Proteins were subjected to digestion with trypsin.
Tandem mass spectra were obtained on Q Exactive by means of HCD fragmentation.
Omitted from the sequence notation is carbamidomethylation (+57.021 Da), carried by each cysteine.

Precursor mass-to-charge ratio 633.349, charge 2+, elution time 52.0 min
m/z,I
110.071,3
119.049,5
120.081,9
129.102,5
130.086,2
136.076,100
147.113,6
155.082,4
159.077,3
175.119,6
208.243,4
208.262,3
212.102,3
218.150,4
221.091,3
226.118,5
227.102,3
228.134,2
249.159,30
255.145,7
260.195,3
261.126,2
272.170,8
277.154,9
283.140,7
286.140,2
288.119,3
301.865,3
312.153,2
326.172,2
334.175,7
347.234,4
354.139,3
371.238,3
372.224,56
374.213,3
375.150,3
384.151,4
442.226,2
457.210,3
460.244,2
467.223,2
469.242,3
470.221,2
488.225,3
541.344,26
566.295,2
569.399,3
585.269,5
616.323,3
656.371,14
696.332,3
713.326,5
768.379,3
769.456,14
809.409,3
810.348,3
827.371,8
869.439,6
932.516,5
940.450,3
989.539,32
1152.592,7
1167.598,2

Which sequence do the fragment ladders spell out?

With a charge of 2+, the precursor at m/z 633.349 amounts to 1264.683 Da as a neutral molecule.

From a start of water plus a proton (19.018), the y ions read from the C-terminal end:
y1 175.119: +156.101 = R
y2 272.170: +97.051 = P
y3 371.238: +99.068 = V
y5 541.344: +170.106 = a gap that may be A + V, or G + L/I (this step gives no order)
y6 656.371: +115.027 = D
y7 769.456: +113.085 = L/I
y8 932.516: +163.060 = Y
y9 989.539: +57.023 = G
y10 1152.592: +163.053 = Y
Final y -> MH+: 113.10 = L/I

b-ion series, N-terminus onward, starting at 1.007 (a proton):
b2 277.154: +276.147 = a gap that may be L/I + Y (this step gives no order)
b3 334.175: +57.021 = G

The steps fix LYGYLD<170.106>VPR, where a mass stands for residues that they leave open. L is written for L/I.

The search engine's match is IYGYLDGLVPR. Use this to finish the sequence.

170.106 = GL (calculated 170.106)
Calculated mass 1264.682 Da; observed 1264.683 Da.

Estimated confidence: highly likely
Next best: LYGYLDGLVPR (less likely)
Matched peaks for the leading candidate:
175.12	y1
272.17	y2
371.24	y3
541.34	y5
656.37	y6
769.46	y7
932.52	y8
989.54	y9
1152.59	y10
277.15	b2
334.18	b3
255.15	y2-NH3
249.16	a2
221.09	internal YG
286.14	internal LDG
384.15	internal YGY
136.08	immonium Y